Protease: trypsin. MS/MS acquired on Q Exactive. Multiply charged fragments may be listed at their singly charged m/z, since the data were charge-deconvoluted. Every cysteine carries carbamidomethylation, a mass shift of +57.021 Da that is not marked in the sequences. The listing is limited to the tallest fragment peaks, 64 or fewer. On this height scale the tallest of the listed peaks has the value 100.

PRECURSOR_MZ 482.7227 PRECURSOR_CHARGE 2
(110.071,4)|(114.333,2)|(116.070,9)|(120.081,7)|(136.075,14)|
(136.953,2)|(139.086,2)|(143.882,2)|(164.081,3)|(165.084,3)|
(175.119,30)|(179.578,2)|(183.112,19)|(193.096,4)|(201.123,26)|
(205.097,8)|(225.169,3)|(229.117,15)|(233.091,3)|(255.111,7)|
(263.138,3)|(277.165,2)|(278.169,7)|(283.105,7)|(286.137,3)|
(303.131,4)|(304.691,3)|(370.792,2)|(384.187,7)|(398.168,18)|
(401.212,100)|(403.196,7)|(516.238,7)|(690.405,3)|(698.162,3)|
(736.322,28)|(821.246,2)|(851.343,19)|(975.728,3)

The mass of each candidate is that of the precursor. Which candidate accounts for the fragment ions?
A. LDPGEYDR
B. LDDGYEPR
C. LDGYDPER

Option: C; peptide: LDGYDPER.

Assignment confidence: 0.99
Annotation: {"401.212": "y3", "175.119": "y1", "736.322": "y6", "201.123": "a2", "851.343": "y7", "229.117": "b2", "136.075": "immonium Y", "384.187": "y3-NH3", "516.238": "y4", "286.137": "b3"}